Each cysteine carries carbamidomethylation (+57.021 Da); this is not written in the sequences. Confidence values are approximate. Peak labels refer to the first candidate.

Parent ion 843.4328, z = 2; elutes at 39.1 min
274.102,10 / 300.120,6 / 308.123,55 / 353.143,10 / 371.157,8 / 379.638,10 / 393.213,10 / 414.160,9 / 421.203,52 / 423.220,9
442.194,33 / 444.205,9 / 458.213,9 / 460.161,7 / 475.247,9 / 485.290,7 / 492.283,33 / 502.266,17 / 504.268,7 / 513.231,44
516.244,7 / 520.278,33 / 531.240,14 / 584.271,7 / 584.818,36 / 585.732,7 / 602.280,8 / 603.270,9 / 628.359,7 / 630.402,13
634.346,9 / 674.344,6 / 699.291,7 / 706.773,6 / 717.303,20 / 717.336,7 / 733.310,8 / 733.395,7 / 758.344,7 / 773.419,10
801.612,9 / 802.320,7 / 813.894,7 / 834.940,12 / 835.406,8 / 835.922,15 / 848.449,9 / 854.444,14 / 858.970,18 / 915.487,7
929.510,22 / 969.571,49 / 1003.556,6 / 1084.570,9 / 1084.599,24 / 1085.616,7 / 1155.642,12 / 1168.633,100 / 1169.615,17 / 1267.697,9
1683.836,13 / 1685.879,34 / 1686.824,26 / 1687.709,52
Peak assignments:
  274.102 b3
  414.160 b5-H2O
  485.290 y9^2+
  513.231 b6-H2O
  531.240 b6
  584.271 b7-H2O
  602.280 b7
  699.291 b8-H2O
  717.303 b8
  969.571 y9
  1084.599 y10
  1155.642 y11
  1685.879 parent
Best hit: SDAASVADPELTAVLAR, probability 90%
Chemical formula: C71H120N20O27
Theoretical neutral mass: 1684.8632 Da
Precursor mass error: -7.2 ppm
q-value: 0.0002
Source protein: Beta-lactamase family protein (CCNA_00912, A0A0H3C844)
Species: Caulobacter vibrioides
Neutral mass: 1684.851 Da
Order not fixed by the main ion series: S1-A3, A4-V6, P9-R17

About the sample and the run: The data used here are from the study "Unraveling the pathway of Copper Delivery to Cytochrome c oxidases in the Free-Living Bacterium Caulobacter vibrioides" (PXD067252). Material from Caulobacter vibrioides NA1000 was analysed. The sample: strain: NA1000; material: whole cells. Protein digestion was performed with trypsin. MS used: timsTOF Pro.